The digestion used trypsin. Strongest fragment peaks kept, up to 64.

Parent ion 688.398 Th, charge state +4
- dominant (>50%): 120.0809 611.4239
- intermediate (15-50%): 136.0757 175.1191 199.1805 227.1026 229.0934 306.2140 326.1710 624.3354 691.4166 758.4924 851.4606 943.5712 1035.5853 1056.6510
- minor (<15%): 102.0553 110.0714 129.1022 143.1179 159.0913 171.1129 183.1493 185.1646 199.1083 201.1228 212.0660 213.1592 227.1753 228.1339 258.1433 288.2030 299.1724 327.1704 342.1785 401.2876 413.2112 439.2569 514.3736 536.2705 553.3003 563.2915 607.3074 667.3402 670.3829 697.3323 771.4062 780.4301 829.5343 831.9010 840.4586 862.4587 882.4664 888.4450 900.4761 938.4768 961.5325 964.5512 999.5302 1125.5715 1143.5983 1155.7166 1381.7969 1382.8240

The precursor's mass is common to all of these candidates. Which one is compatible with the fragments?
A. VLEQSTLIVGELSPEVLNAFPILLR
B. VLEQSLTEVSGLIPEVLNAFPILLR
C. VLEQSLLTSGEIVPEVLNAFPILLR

B - VLEQSLTEVSGLIPEVLNAFPILLR.

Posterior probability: 99%
Identified fragments: 611.42 is y5+ | 120.08 is imm. F | 227.10 is internal-PE | 326.17 is internal-PEV | 943.57 is y8+ | 758.49 is y6+ | 175.12 is y1+ | 691.42 is y12++ | 624.34 is internal-PEVLNA | 199.18 is internal-LI-CO | 1056.65 is y9+ | 306.21 is y5++ | 227.18 is internal-LI | 829.53 is y7+ | 185.16 is a2+ | 213.16 is b2+ | 439.26 is internal-IPEV | 258.14 is internal-SGL | 102.06 is imm. E | 199.11 is internal-PE-CO | 1381.80 is y12+ | 900.48 is b8+ | 288.20 is y2+ | 1155.72 is y10+ | 553.30 is internal-PEVLN | 401.29 is y3+ | 882.47 is b8-H2O+ | 143.12 is internal-GL-CO | 514.37 is y4+ | 171.11 is internal-GL | 201.12 is internal-SL | 670.38 is b6+ | 1125.57 is b11-H2O+ | 228.13 is internal-LN | 1143.60 is b11+ | 999.53 is b9+ | 299.17 is internal-LNA